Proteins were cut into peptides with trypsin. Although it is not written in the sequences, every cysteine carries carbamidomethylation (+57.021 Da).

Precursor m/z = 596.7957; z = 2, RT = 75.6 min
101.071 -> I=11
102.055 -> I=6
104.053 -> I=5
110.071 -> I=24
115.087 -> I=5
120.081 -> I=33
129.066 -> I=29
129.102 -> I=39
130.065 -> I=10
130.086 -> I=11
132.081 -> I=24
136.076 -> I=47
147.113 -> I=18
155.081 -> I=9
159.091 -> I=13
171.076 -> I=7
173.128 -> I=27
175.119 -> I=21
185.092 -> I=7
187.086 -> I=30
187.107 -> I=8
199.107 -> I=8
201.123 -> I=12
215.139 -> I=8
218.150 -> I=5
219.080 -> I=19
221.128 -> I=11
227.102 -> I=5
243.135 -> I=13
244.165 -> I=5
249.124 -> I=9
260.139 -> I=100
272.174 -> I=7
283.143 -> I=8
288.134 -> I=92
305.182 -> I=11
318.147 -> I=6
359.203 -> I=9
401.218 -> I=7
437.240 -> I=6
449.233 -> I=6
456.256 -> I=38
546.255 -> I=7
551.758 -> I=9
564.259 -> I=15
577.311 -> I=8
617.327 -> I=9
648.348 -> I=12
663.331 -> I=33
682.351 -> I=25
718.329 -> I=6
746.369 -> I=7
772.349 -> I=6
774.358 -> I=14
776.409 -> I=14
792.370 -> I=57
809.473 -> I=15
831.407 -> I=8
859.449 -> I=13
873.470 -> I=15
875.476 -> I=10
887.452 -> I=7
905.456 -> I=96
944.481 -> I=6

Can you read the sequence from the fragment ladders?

Converting the precursor at m/z 596.7957 (2+) to neutral mass gives 1191.577 Da.

Reading the y ions from the C-terminus, with water plus a proton (19.018) as the start:
y1 147.113: +128.095 = K
y2 218.150: +71.037 = A
y3 305.182: +87.032 = S
y5 449.233: +144.051 = a gap that could be G + S
y6 564.259: +115.026 = tentatively D
y7 663.331: +99.072 = V
y8 792.370: +129.039 = E
y9 905.456: +113.086 = L/I
Between the last y ion and the whole peptide (MH+): 287.13 = a gap that could be M + R, or T + W

b series | from N-terminus | start H+ (1.007):
b2 288.134: +287.127 = a gap that could be M + R, or T + W
b3 401.218: +113.084 = L/I

These singly charged ions give only part of the sequence: (287.127 Da)LEV(115.026 Da)(144.051 Da)SAK. Read L as L or I.

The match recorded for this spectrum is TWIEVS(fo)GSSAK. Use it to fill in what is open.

287.127 Da is TW, whose residues add up to 287.127.
115.026 Da is S(fo), whose residues add up to 115.027.
144.051 Da is GS, whose residues add up to 144.053.
Peptide mass: 1191.577 Da (calculated).

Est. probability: 85%
Competing matches: TWIEVSGS(fo)SAK (prob. 5%)
Fragment assignments (best match): 260.139 (a2) | 905.456 (y9) | 288.134 (b2) | 792.370 (y8) | 129.102 (y1-H2O) | 663.331 (y7) | 147.113 (y1) | 564.259 (y6) | 774.358 (y8-H2O) | 243.135 (internal-IE) | 159.091 (imm(W)) | 201.123 (y2-NH3) | 130.086 (y1-NH3) | 305.182 (y3) | 215.139 (internal-IE-CO) | 546.255 (y6-H2O) | 401.218 (b3) | 887.452 (y9-H2O) | 102.055 (imm(E)) | 449.233 (y5) | 218.150 (y2)